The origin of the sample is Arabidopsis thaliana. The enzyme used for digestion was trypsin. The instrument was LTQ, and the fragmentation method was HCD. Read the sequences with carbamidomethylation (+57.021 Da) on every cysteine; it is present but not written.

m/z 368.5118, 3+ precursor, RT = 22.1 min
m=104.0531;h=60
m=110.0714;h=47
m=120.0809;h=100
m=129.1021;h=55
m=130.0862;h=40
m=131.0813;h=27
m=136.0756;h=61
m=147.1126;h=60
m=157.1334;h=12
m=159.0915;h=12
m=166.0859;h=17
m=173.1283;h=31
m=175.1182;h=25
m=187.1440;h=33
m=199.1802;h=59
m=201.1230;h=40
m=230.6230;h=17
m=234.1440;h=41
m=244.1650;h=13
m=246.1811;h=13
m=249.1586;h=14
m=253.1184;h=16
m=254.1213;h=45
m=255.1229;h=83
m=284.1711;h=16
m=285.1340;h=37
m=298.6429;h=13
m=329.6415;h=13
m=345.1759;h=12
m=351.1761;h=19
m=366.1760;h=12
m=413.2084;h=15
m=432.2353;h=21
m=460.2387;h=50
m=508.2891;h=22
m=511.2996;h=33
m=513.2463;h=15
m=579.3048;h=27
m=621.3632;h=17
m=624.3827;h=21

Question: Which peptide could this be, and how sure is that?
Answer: MFHLDPESK (prob. 99%)

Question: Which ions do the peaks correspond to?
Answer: y1 147.11, y2 234.14, y4 460.24, y4++ 230.62, y7++ 413.21, y1-H2O 129.10, y1-NH3 130.09, y3-H2O 345.18, HLD internal 366.18, FHLD internal 513.25, imm(M) 104.05, imm(H) 110.07, imm(F) 120.08

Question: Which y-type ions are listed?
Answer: y1, y2, y4 and y7.